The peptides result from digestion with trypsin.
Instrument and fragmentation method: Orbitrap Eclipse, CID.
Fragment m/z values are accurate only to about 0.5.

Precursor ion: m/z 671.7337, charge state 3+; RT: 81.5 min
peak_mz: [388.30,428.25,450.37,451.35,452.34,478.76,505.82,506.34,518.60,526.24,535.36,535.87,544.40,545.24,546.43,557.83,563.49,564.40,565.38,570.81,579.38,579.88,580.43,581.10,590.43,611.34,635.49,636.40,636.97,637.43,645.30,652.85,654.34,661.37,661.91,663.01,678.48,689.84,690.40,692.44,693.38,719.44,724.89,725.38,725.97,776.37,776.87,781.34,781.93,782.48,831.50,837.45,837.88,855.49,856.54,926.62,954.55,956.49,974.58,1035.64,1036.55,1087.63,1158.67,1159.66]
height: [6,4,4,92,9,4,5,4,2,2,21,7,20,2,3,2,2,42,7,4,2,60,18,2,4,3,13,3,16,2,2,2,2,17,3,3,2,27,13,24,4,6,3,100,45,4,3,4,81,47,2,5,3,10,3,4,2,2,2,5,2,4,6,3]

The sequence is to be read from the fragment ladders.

Precursor m/z = 671.7337, charge = 3+, neutral mass = 2012.179 Da.

y series, read from the C-terminus, beginning at water plus a proton (19.018):
y1 451.35: +432.33 = K(+304.21)
y2 564.40: +113.05 = L/I
y3 635.49: +71.09 = A
y4 692.44: +56.95 = G
y5 855.49: +163.05 = Y
y6 926.62: +71.13 = A
From the last y ion up to MH+: 1086.57 = a gap, not read here

Beginning at a proton (1.007), read the b ions from the N-terminus:
b ion 590.43: +589.42 = a gap that may be E + R, or V + W, after taking off the terminal +304.21 (this step gives no order)
b ion 719.44: +129.01 = E
b ion 776.37: +56.93 = G
b ion 974.58: +198.21 = a gap that may be P + T, or V + V (this step gives no order)
b ion 1087.63: +113.05 = L/I
b ion 1158.67: +71.04 = A

So far the sequence reads (589.42 Da)EG(198.21 Da)LAYGALK[+304.2071], with masses in place of the unread parts. Any L could be I.

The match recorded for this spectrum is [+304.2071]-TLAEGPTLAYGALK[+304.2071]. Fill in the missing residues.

Gap 589.42 -> [+304.2071]-TLA (589.376)
Gap 198.21 -> PT (198.100)
Its calculated mass is 2012.180 Da, and the precursor gives 2012.179.

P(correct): 0.99
Annotation:
451.35: y1
452.34: y1 iso1
535.36: b8-H2O²⁺
544.40: b8²⁺
546.43: y2-H2O
564.40: y2
565.38: y2 iso1
579.88: b9²⁺
590.43: b3
635.49: y3
636.40: y3 iso1
661.37: b10²⁺
689.84: b11²⁺
692.44: y4
693.38: y4 iso1
719.44: b4
725.38: b12²⁺
776.37: b5
781.93: b13²⁺
855.49: y5
856.54: y5 iso1
926.62: y6
974.58: b7
1087.63: b8
1158.67: b9
1159.66: b9 iso1